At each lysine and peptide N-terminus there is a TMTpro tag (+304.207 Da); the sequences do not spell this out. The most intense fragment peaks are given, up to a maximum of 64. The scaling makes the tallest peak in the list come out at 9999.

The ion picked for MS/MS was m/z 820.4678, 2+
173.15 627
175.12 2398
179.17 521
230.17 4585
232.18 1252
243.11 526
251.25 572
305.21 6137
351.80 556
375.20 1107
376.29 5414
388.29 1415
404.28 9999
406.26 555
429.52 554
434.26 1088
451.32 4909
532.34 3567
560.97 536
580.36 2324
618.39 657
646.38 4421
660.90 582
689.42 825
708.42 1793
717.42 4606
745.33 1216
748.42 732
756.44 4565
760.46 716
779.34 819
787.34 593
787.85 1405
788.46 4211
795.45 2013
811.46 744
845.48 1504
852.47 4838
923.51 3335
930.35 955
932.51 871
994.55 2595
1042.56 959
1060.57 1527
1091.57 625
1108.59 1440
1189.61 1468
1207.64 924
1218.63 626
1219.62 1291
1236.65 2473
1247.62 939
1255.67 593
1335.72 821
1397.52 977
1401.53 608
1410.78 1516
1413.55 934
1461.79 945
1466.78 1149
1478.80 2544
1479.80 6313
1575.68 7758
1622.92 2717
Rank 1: VQNAAGSQEK
How sure: 99%
Mods: only the fixed ones
Explained intensity: 58%
Protein: Talin-1 (Tln1, P26039)
Taxon: Mus musculus
Stretches of unproven order: none
Matched peaks: b1+ (404.28), whole tag (305.21), a1+ (376.29), y1+ (451.32), y5+ (852.47), b4+ (717.42), b3+ (646.38), b5+ (788.46), b2+ (532.34), y6+ (923.51), y7+ (994.55), y9+ (1236.65), y2+ (580.36), y4+ (795.45), y3+ (708.42), b8+ (1060.57), b6+ (845.48), b9+ (1189.61), y8+ (1108.59), y9-NH3+ (1219.62), b8-H2O+ (1042.56), b7+ (932.51), a4+ (689.42), p-H2O++ (811.46), a5+ (760.46), a3+ (618.39), y9-H2O+ (1218.63), y8-NH3+ (1091.57), int QN (243.11)

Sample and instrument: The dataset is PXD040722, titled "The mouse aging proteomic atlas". Source species: Mus musculus. Experimental condition: strain: C57BL/6J; genotype: wild type; mixed in run: ages 6, 15, 24 and 30 months. The sample was digested using trypsin. The instrument in this experiment was Orbitrap Fusion Lumos.